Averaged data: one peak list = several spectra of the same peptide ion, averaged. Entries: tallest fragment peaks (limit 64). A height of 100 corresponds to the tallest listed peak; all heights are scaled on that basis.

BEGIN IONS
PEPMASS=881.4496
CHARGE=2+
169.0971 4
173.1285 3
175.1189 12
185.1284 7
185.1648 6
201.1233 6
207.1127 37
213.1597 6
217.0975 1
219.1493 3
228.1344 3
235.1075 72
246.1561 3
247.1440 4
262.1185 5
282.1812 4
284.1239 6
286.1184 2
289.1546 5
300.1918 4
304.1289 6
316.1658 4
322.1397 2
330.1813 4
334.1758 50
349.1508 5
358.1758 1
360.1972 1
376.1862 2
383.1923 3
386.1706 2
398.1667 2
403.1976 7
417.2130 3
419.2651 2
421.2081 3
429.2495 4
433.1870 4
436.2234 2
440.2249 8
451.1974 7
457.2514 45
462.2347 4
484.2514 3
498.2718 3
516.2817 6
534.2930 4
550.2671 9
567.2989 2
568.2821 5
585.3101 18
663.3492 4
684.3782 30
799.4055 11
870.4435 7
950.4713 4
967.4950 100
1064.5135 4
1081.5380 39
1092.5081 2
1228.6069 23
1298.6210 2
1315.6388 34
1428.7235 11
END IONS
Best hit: SFVLSFNPADVQPNAR - firm
Modifications: none; Monoisotopic mass: 1760.8846 Da; Intensity explained: 89%; Source protein: Uncharacterized lipoprotein YbaY (ybaY, P77717); Position in protein: 100-115
Peak identities:
m/z 169.10: internal-PA
m/z 173.13: internal-LS-CO
m/z 175.12: y1
m/z 185.16: internal-VL-CO
m/z 201.12: internal-LS
m/z 207.11: a2
m/z 213.16: internal-VL
m/z 217.10: b2-H2O
m/z 219.15: internal-FV-CO
m/z 228.13: internal-VQ
m/z 235.11: b2
m/z 246.16: y2
m/z 247.14: internal-FV
m/z 262.12: internal-FN
m/z 282.18: internal-VLS-H2O
m/z 284.12: internal-PAD
m/z 300.19: internal-VLS
m/z 316.17: b3-H2O
m/z 334.18: b3
m/z 349.15: internal-SFN
m/z 360.20: y3
m/z 383.19: internal-PADV
m/z 398.17: internal-NPAD
m/z 429.25: b4-H2O
m/z 440.22: y4-NH3
m/z 457.25: y4
m/z 462.23: internal-LSFN
m/z 484.25: y9^2+
m/z 516.28: b5-H2O
m/z 534.29: b5
m/z 568.28: y5-NH3
m/z 585.31: y5
m/z 663.35: b6-H2O
m/z 684.38: y6
m/z 799.41: y7
m/z 870.44: y8
m/z 950.47: y9-NH3
m/z 967.50: y9
m/z 1064.51: y10-NH3
m/z 1081.54: y10
m/z 1228.61: y11
m/z 1298.62: y12-NH3
m/z 1315.64: y12
m/z 1428.72: y13

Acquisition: The sample analysed here came from Escherichia coli. The fragmentation method was HCD.